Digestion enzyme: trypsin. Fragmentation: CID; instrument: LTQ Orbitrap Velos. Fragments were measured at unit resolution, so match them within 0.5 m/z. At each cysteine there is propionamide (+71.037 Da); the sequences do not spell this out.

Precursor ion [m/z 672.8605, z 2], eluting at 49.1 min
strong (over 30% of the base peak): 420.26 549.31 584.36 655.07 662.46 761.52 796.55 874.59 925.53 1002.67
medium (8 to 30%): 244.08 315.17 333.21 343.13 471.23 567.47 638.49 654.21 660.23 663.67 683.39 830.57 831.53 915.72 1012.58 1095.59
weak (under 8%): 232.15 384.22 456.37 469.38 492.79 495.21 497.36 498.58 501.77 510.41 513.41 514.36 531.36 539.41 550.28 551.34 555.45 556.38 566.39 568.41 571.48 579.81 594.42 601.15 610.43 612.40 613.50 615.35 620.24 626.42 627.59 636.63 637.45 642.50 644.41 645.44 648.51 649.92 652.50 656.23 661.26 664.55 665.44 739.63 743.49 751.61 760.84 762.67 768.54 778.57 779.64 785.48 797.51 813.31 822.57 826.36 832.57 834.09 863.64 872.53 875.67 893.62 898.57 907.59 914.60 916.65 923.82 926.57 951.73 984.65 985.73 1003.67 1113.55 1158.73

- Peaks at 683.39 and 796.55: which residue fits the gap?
  The spacing comes out at 113.16. That corresponds to leucine or isoleucine (L/I), residue mass 113.08.

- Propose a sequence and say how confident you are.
  - DAGVQLVIESTGR | 99%

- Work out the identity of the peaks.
  * 232.15 = y2
* 244.08 = b3
* 315.17 = a4
* 333.21 = y3
* 343.13 = b4
* 420.26 = y4
* 471.23 = b5
* 549.31 = y5
* 550.28 = y5+i
* 556.38 = a6
* 566.39 = b6-H2O
* 567.47 = b6-NH3
* 584.36 = b6
* 644.41 = y6-H2O
* 662.46 = y6
* 665.44 = b7-H2O
* 683.39 = b7
* 743.49 = y7-H2O
* 761.52 = y7
* 762.67 = y7+i
* 768.54 = a8
* 778.57 = b8-H2O
* 779.64 = b8-H2O+i
* 796.55 = b8
* 797.51 = b8+i
* 874.59 = y8
* 875.67 = y8+i
* 907.59 = b9-H2O
* 925.53 = b9
* 926.57 = b9+i
* 1002.67 = y9
* 1003.67 = y9+i
* 1012.58 = b10
* 1095.59 = b11-H2O
* 1113.55 = b11
* 1158.73 = y11